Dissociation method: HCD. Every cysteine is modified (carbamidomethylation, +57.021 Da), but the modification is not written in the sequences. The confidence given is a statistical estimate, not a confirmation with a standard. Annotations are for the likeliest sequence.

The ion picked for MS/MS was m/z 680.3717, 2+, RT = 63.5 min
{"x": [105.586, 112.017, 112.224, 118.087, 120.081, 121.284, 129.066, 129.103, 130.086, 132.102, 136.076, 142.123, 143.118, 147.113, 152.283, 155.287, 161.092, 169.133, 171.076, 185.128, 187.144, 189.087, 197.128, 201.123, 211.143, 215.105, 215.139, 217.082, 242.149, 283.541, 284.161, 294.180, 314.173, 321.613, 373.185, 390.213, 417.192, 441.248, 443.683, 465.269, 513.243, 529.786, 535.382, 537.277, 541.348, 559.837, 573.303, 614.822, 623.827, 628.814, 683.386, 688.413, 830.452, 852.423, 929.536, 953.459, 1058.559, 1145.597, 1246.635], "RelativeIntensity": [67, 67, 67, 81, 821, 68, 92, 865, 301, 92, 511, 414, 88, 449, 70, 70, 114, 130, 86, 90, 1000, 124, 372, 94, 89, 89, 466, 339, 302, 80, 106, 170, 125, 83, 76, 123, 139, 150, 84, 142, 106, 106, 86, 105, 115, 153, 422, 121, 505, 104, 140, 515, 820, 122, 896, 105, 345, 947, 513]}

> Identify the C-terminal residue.
The residue is lysine (K).

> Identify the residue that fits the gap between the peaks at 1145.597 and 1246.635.
Spacing 101.038 -> threonine (T), residue mass 101.048.

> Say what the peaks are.
147.113 -> y1 +K, 294.180 -> y2 +F, 441.248 -> y3 +F, 683.386 -> y5 +NK, 830.452 -> y6 +F, 929.536 -> y7 +V, 465.269 -> y7++, 1058.559 -> y8 +E, 529.786 -> y8++, 1145.597 -> y9 +S, 573.303 -> y9++, 1246.635 -> y10 +T, 623.827 -> y10++, 215.139 -> b2 +IT, 129.103 -> y1-H2O, 130.086 -> y1-NH3, 614.822 -> y10-H2O++, 197.128 -> b2-H2O, 284.161 -> b3-H2O, 187.144 -> a2, 161.092 -> internal TS-CO, 171.076 -> internal TS-H2O, 189.087 -> internal TS, 217.082 -> internal SE, 390.213 -> internal FNK, 537.277 -> internal FNKF, 120.081 -> immonium F

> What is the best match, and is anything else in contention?
ITSEVFNKFFK, firm

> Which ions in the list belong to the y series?
y1, y2, y3, y5, y6, y7, y8, y9 and y10.

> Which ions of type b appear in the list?
b2.

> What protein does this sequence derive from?
FACT complex subunit SPT16 (SUPT16H, Q9Y5B9), residues 189 to 199.